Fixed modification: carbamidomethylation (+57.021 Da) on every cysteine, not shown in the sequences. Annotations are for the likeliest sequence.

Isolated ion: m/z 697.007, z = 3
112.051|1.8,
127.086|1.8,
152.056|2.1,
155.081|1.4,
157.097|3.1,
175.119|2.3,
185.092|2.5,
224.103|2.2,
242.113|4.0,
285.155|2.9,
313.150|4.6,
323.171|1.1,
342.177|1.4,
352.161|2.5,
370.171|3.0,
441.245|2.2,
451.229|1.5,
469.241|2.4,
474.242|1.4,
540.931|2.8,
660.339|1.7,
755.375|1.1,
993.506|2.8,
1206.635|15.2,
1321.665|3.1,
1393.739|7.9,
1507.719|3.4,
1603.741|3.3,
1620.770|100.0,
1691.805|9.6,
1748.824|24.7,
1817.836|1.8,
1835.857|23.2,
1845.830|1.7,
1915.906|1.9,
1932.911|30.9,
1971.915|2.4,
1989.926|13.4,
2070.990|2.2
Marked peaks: 175.12: y1, 993.51: y10, 1206.64: y12, 1321.67: y13, 1507.72: y15, 1620.77: y16, 1691.81: y17, 1748.82: y18, 1835.86: y19, 1932.91: y20, 1989.93: y21, 157.10: b2, 469.24: b6, 1603.74: y16-NH3, 1817.84: y19-H2O, 1915.91: y20-NH3, 1971.92: y21-H2O, 323.17: b4-H2O, 451.23: b6-H2O, 441.25: a6, 127.09: internal-GP-CO, 155.08: internal-GP, 185.09: internal-PS, 224.10: internal-GPS-H2O, 242.11: internal-GPS, 285.16: internal-QGV, 313.15: internal-PSGA
Interpretation: VGPSGAP(ox)GEDGRP(ox)GPP(ox)GPQGVR - low, 60%
Neutral mass: 2087.999 Da

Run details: Source organism: Danio rerio. Sample details: material: larval heads. Digest: trypsin. Spectrometer: Q Exactive. These are deconvoluted peaks, so an ion of higher charge, the precursor included, can appear at its 1+ m/z.